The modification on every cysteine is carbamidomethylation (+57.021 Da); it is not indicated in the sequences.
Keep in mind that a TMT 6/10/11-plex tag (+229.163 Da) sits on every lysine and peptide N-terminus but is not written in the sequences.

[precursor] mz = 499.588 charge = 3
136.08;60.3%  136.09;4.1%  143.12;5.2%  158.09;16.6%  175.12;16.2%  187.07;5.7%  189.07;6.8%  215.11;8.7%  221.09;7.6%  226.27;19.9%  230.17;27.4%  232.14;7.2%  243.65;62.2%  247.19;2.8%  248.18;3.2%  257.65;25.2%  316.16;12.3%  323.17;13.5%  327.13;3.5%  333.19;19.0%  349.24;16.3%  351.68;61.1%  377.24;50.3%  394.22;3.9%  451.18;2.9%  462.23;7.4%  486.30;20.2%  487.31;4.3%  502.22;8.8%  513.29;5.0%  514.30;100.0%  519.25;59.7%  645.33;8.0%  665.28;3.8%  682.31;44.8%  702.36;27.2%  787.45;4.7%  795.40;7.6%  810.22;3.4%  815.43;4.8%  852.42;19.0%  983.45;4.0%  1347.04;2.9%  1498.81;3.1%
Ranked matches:
1. FHMGLYGETGR - almost certain, 99%
Monoisotopic mass: 1495.7445 Da
Intensity explained: 85%
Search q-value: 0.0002
From protein: Testis-expressed protein 264 (TEX264, Q9Y6I9)
Protein positions: 52-62
Order taken from the database: none
Assigned peaks: b2 at 514.30, b4++ at 351.68, immonium Y at 136.08, y5 at 519.25, b1 at 377.24, y6 at 682.31, tag ion at 230.17, b4 at 702.36, b2++ at 257.65, a2 at 486.30, y8 at 852.42, y3 at 333.19, y1-NH3 at 158.09, a1 at 349.24, y1 at 175.12, b3++ at 323.17, y3-NH3 at 316.16, y5-NH3 at 502.22, y2-NH3 at 215.11, b3 at 645.33, y7 at 795.40, internal-YG at 221.09, y4 at 462.23, y2 at 232.14, internal-MG at 189.07, internal-GE at 187.07, b5 at 815.43, a5 at 787.45, y9 at 983.45, y6-NH3 at 665.28, internal-YGET at 451.18

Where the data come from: Biological source: Homo sapiens. Experimental condition: strain: SaOS-2; material: osteosarcoma cells; tmt mix: MST4 overexpression and empty vector control, three replicates each. The protease used was trypsin. Fragmentation by HCD; spectra measured on Orbitrap Fusion.